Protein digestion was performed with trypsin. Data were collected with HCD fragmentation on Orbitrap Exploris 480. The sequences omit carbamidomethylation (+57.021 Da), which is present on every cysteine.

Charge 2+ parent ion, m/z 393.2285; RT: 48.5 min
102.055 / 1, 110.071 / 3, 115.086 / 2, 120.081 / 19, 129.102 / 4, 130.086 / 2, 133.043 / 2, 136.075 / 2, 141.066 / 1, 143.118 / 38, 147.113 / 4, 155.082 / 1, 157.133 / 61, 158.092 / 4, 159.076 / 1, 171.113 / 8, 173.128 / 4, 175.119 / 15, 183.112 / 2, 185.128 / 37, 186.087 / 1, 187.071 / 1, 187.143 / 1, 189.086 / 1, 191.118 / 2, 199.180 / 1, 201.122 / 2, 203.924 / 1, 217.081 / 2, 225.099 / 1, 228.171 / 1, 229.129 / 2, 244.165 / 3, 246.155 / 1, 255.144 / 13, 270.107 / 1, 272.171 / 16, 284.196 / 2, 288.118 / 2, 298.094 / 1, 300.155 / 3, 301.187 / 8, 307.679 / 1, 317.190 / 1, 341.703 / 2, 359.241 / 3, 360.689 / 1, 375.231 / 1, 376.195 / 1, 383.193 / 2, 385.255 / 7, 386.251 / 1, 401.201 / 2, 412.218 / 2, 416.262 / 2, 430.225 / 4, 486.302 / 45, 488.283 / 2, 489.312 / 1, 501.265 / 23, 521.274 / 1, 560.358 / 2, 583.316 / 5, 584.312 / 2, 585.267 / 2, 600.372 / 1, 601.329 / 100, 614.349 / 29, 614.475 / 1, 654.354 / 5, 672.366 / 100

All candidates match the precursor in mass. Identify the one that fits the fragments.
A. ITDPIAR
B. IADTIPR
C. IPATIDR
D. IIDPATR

B, sequence IADTIPR. Totals of matched b and y ions: 4 for A, 9 for B, 2 for C and 2 for D.

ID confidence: very strong, 98%
Assignments: [(175.12, "y1"), (272.17, "y2"), (385.26, "y3"), (486.30, "y4"), (601.33, "y5"), (672.37, "y6"), (185.13, "b2"), (300.16, "b3"), (401.20, "b4"), (158.09, "y1-NH3"), (255.14, "y2-NH3"), (583.32, "y5-H2O"), (654.35, "y6-H2O"), (383.19, "b4-H2O"), (157.13, "a2"), (159.08, "internal AD-CO"), (187.07, "internal AD"), (189.09, "internal DT-CO"), (217.08, "internal DT"), (270.11, "internal ADT-H2O"), (288.12, "internal ADT")]